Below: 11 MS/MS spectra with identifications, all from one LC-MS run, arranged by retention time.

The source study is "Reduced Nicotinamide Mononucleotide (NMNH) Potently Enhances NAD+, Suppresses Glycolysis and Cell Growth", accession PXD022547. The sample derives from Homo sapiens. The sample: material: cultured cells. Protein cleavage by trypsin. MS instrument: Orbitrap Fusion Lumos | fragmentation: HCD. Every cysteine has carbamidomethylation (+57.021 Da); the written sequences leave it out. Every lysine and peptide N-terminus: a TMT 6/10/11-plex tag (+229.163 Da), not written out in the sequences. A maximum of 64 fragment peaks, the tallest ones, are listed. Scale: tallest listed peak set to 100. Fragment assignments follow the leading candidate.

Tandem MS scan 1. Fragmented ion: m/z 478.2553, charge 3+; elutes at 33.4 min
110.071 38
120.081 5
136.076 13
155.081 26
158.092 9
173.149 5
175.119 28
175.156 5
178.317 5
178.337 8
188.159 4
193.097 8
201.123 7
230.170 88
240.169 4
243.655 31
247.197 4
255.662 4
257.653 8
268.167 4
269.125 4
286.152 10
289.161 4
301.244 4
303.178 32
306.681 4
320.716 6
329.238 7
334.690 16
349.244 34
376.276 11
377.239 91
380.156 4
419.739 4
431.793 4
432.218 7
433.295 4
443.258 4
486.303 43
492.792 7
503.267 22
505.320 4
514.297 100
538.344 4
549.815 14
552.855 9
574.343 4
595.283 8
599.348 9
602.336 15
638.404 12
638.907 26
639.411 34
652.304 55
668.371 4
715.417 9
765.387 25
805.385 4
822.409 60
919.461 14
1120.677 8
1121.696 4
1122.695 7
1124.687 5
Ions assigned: {"y1+ +R": 175.119, "y2+ +Q": 303.178, "y3+ +E": 432.218, "y4+ +Y": 595.283, "y5+ +G": 652.304, "y6+ +L": 765.387, "y7+ +G": 822.409, "y8+ +P": 919.461, "b1+ +F": 377.239, "b2+ +H": 514.297, "b2++": 257.653, "b4+ +PG": 668.371, "b4++": 334.690, "b6++ +LG": 419.739, "y1-NH3+": 158.092, "y2-NH3+": 286.152, "y7-NH3+": 805.385, "a1+": 349.244, "a2+": 486.303, "internal PG": 155.081, "internal PGL": 268.167, "immonium H": 110.071, "immonium F": 120.081, "immonium Y": 136.076, "intact tag": 230.170}
Candidate peptides:
  FHPGLGYEQR | confident
Monoisotopic mass: 1431.7462 Da; Order not fixed by the main ion series: none

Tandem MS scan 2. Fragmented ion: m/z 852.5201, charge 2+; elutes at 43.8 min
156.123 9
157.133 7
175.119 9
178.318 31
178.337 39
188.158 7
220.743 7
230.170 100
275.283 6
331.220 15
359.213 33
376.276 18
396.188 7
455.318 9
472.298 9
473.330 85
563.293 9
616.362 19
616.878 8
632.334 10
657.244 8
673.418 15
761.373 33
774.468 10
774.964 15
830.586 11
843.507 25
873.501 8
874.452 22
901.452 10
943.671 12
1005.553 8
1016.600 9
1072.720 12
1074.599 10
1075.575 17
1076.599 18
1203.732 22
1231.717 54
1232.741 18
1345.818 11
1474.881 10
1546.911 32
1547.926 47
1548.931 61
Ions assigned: {"y1+ +K": 376.276, "y2+ +P": 473.330, "y3+ +K": 830.586, "y4+ +L": 943.671, "y5+ +E": 1072.720, "y6+ +C": 1232.741, "y6++": 616.878, "y7+ +L": 1345.818, "y7++": 673.418, "b1+ +E": 359.213, "b2+ +L": 472.298, "b3+ +C": 632.334, "b4+ +E": 761.373, "b5+ +L": 874.452, "b6+ +K": 1231.717, "b6++": 616.362, "y2-H2O+": 455.318, "a1+": 331.220, "parent-H2O++": 843.507, "intact tag": 230.170}
Candidate peptides:
  ELCELKPK | confident
Monoisotopic mass: 1703.0260 Da; Order not fixed by the main ion series: none

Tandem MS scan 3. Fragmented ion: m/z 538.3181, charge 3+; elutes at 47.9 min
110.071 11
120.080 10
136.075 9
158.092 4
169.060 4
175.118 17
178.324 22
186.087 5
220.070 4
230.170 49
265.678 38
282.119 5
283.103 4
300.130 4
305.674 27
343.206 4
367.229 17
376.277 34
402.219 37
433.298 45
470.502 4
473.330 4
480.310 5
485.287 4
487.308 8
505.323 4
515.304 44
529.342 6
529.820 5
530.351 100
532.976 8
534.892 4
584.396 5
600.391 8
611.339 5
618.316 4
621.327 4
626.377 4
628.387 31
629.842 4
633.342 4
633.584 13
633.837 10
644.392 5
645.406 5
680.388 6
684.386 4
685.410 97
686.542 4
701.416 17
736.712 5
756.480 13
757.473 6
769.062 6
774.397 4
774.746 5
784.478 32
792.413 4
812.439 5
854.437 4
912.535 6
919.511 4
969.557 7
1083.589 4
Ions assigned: {"y1+ +K": 376.277, "y2+ +G": 433.298, "y3+ +P": 530.351, "y3++": 265.678, "y4+ +N": 644.392, "y5+ +G": 701.416, "b2+ +GD": 402.219, "b3+ +I": 515.304, "b4+ +I": 628.387, "b5+ +G": 685.410, "b6+ +V": 784.478, "b7+ +Q": 912.535, "b8+ +G": 969.557, "y5-NH3+": 684.386, "a3+": 487.308, "a4+": 600.391, "a6+": 756.480, "internal QG-CO": 158.092, "internal QG": 186.087, "internal QGN": 300.130, "intact tag": 230.170}
Candidate peptides:
  GDIIGVQGNPGK | confident
Monoisotopic mass: 1611.9350 Da; Order not fixed by the main ion series: G1-D2

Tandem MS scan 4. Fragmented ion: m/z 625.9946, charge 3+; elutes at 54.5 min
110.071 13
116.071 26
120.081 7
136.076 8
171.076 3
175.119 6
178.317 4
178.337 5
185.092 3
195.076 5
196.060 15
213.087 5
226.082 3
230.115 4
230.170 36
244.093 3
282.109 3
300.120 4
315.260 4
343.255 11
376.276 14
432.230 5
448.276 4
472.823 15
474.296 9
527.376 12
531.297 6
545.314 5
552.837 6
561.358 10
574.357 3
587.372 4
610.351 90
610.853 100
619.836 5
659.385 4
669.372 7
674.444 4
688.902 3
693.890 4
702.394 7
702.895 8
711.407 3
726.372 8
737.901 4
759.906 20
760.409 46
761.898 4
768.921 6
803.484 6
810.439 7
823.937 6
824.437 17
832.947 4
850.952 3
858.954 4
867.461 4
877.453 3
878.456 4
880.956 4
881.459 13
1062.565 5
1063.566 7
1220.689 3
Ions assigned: {"y1+ +P": 116.071, "y2+ +N": 230.115, "b1+ +I": 343.255, "b2+ +M": 474.296, "b4++ +LK": 472.823, "b5++ +C": 552.837, "b6++ +D": 610.351, "b8++ +PS": 702.394, "b9++ +D": 759.906, "b10++ +Q": 823.937, "b11++ +N": 880.956, "y2-NH3+": 213.087, "a1+": 315.260, "internal DPS-H2O": 282.109, "internal DPS": 300.120, "intact tag": 230.170, "b6++ isotope": 610.853, "b8++ isotope": 702.895}
Candidate peptides:
  IMLKCDPSDQNP | confident
Monoisotopic mass: 1874.9636 Da; Order not fixed by the main ion series: L3-K4, P7-S8

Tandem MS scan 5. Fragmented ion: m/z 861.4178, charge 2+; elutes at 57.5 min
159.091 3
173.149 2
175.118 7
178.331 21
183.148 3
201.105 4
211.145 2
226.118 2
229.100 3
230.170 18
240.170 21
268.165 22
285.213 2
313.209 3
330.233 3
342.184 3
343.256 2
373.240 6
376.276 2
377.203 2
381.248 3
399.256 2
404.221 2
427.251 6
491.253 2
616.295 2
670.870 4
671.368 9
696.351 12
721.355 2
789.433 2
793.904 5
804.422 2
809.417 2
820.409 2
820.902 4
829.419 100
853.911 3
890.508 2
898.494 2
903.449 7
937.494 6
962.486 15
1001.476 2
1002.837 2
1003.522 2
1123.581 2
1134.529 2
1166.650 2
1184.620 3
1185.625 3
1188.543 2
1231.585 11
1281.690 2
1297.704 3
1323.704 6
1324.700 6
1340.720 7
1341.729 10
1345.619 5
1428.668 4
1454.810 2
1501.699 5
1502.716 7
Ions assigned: {"y1+ +R": 175.118, "y4+ +TAG": 404.221, "y6+ +WM": 721.355, "y8+ +LQ": 962.486, "y10+ +GD": 1134.529, "y11+ +P": 1231.585, "y11++": 616.295, "y12+ +N": 1345.619, "b1+ +M[+15.9949]": 377.203, "b2+ +N": 491.253, "b7+": 1001.476, "b2-CH4SO+": 427.251, "b5-CH4SO+": 696.351, "b7-CH4SO+": 937.494, "parent-CH4SO++": 829.419, "immonium W": 159.091, "intact tag": 230.170}
Candidate peptides:
  M[+15.9949]NPGDLQWMTAGR | fairly confident
Monoisotopic mass: 1720.8228 Da; Order not fixed by the main ion series: G4-D5, L6-Q7, W8-M9, T10-G12

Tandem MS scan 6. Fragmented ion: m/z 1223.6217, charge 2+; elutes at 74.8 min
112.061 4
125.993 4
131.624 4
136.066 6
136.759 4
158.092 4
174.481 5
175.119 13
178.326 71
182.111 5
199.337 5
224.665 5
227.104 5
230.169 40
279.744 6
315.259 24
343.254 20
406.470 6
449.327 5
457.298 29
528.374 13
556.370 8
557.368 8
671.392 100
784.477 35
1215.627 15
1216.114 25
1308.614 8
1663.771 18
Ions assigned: {"y1+ +R": 175.119, "b1+ +I": 343.254, "b2+ +N": 457.298, "b3+ +V": 556.370, "b4+ +D": 671.392, "b5+ +I": 784.477, "y1-NH3+": 158.092, "a1+": 315.259, "a3+": 528.374, "internal PE": 227.104, "intact tag": 230.169}
Candidate peptides:
  INVDIPEEANQNLSFGATER | fairly confident
Monoisotopic mass: 2445.2339 Da; Order not fixed by the main ion series: P6-E19

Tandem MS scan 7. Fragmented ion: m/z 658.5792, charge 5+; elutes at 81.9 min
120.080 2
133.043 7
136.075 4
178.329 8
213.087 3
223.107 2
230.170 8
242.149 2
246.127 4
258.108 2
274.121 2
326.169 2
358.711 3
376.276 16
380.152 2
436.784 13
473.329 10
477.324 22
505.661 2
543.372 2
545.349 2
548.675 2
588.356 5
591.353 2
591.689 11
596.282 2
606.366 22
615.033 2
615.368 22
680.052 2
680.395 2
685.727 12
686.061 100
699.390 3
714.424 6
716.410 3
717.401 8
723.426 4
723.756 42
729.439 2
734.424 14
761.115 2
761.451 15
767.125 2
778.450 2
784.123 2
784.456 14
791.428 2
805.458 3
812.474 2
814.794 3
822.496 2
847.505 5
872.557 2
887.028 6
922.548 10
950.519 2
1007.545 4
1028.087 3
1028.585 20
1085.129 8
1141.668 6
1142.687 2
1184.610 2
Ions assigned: {"y1+ +K": 376.276, "y2+ +T": 477.324, "y3+ +E": 606.366, "y4+ +Q": 734.424, "y5+ +L": 847.505, "y6+ +C": 1007.545, "b4+": 872.557, "b4++": 436.784, "b7+++ +WVK": 505.661, "b8+++ +E": 548.675, "b9++ +E": 887.028, "b9+++": 591.689, "b10++ +A": 922.548, "b10+++": 615.368, "b12++ +PD": 1028.585, "b12+++": 686.061, "b13++ +I": 1085.129, "b13+++": 723.756, "b14++ +L": 1141.668, "b14+++": 761.451, "b15+++ +C": 814.794, "y3-H2O+": 588.356, "y4-H2O+": 716.410, "y4-NH3+": 717.401, "y4-H2O++": 358.711, "internal PD": 213.087, "internal LQ": 242.149, "internal LC-CO": 246.127, "internal QE": 258.108, "internal LC": 274.121, "internal PDI": 326.169, "immonium C(cam)": 133.043, "intact tag": 230.170}
Candidate peptides:
  KGLDWVKEEAPDILCLQETK | confident
Monoisotopic mass: 3287.8611 Da; Order not fixed by the main ion series: K1-D4, W5-K7, P11-D12

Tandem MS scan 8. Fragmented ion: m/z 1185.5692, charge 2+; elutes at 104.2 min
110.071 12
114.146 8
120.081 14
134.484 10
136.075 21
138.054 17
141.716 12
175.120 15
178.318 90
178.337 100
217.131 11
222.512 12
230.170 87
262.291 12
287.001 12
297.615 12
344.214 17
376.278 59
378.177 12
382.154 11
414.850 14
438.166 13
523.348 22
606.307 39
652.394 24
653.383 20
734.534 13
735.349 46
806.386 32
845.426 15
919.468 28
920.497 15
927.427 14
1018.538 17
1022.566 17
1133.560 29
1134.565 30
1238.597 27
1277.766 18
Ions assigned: {"y1+ +K": 376.278, "y2+ +F": 523.348, "y3+ +E": 652.394, "y5+ +CD": 927.427, "b1+ +N": 344.214, "b3+ +FD": 606.307, "b4+ +E": 735.349, "b5+ +A": 806.386, "b6+ +L": 919.468, "b7+ +V": 1018.538, "b8+ +D": 1133.560, "immonium F": 120.081, "immonium Y": 136.075, "intact tag": 230.170, "b8+ isotope": 1134.565}
Candidate peptides:
  NFDEALVDYFCDEFK | confident
Monoisotopic mass: 2369.1291 Da; Order not fixed by the main ion series: F2-D3, Y9-F10, C11-D12

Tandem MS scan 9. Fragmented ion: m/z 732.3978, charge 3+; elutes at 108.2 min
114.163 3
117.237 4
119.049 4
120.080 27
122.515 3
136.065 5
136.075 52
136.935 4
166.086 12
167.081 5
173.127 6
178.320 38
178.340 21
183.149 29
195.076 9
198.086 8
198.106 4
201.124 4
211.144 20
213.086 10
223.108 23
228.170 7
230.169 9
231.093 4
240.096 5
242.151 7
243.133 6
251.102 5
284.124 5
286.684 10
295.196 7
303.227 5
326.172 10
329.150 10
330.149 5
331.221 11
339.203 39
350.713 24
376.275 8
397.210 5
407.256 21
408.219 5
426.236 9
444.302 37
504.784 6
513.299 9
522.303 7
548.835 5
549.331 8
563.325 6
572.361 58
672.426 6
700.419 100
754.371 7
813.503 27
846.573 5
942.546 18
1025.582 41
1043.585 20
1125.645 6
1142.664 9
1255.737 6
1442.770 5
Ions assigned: {"y1+ +F": 166.086, "y2+ +Y": 329.150, "y6+": 754.371, "b1+ +T": 331.221, "b2+ +I": 444.302, "b3+ +Q": 572.361, "b4+ +Q": 700.419, "b5+ +L": 813.503, "b6+ +E": 942.546, "b7+ +T": 1043.585, "b8+ +V": 1142.664, "b9+ +L": 1255.737, "b7-H2O+": 1025.582, "b8-NH3+": 1125.645, "a4+": 672.426, "internal TV-CO": 173.127, "internal PL-CO": 183.149, "internal TV": 201.124, "internal PL": 211.144, "internal SY-CO": 223.108, "internal IQ": 242.151, "internal LE": 243.133, "internal SY": 251.102, "internal GEP": 284.124, "internal PLQ": 339.203, "internal LGEP": 397.210, "internal PLQS": 426.236, "immonium F": 120.080, "immonium Y": 136.075, "intact tag": 230.169}
Candidate peptides:
  TIQQLETVLGEPLQSYF | confident
Monoisotopic mass: 2194.1724 Da; Order not fixed by the main ion series: G10-E11, P12-S15

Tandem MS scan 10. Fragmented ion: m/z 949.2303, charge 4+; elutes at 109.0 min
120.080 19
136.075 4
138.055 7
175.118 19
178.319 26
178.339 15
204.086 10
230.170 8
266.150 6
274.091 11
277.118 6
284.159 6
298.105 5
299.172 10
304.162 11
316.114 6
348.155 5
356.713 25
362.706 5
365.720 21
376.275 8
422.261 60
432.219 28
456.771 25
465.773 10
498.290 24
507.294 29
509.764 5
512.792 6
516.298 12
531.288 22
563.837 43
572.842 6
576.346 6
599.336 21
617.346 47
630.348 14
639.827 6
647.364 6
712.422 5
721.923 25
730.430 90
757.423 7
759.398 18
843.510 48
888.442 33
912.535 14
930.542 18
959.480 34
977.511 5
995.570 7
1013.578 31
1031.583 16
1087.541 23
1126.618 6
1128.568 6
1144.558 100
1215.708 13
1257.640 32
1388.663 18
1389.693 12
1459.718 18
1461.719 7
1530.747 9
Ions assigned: {"y1+ +R": 175.118, "y2+ +E": 304.162, "y3+ +Q": 432.219, "y4+ +V": 531.288, "y4++": 266.150, "y5+ +V": 630.348, "y6+ +E": 759.398, "y7+ +E": 888.442, "y8+ +A": 959.480, "y9+ +Q": 1087.541, "y10+ +G": 1144.558, "y11+ +L": 1257.640, "y12+ +M": 1388.663, "y13+ +A": 1459.718, "y14+ +A": 1530.747, "b4+": 516.298, "b5+ +T": 617.346, "b6+ +I": 730.430, "b7+ +L": 843.510, "b8+ +S": 930.542, "b9+ +T": 1031.583, "b11+ +LA": 1215.708, "b4-H2O+": 498.290, "b5-H2O+": 599.336, "b6-H2O+": 712.422, "b8-H2O+": 912.535, "b9-H2O+": 1013.578, "internal FE": 277.118, "internal EGE-H2O": 298.105, "internal LAN": 299.172, "internal EGE": 316.114, "internal FEA": 348.155, "immonium F": 120.080, "intact tag": 230.170}
Candidate peptides:
  ASGATILSTLANLEGEETFEAAMLGQAEEVVQER | confident
Monoisotopic mass: 3792.8931 Da; Order not fixed by the main ion series: A1-A4, L10-A11, N12-E20

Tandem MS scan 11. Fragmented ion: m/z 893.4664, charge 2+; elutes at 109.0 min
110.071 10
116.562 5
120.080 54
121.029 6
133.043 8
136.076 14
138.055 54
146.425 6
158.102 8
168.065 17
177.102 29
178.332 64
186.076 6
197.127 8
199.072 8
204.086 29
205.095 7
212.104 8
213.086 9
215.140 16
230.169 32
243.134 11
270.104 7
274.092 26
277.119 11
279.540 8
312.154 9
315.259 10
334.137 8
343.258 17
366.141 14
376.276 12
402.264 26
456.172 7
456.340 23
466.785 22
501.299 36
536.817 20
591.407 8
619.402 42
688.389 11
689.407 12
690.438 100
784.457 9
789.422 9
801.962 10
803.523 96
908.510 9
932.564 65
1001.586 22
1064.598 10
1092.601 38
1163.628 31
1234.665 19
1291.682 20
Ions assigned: {"b1+ +L": 343.258, "b2+ +L": 456.340, "b3+ +Y": 619.402, "b4+ +A": 690.438, "b5+ +I": 803.523, "b6+ +E": 932.564, "b7+ +C": 1092.601, "b8+ +A": 1163.628, "b9+ +A": 1234.665, "b10+ +G": 1291.682, "a1+": 315.259, "a3+": 591.407, "a7+": 1064.598, "internal IE-CO": 215.140, "internal IE": 243.134, "internal FE": 277.119, "internal GFE": 334.137, "immonium F": 120.080, "immonium C(cam)": 133.043, "immonium Y": 136.076, "intact tag": 230.169}
Candidate peptides:
  LLYAIECAAGFELS | confident
Monoisotopic mass: 1784.9222 Da; Order not fixed by the main ion series: F11-S14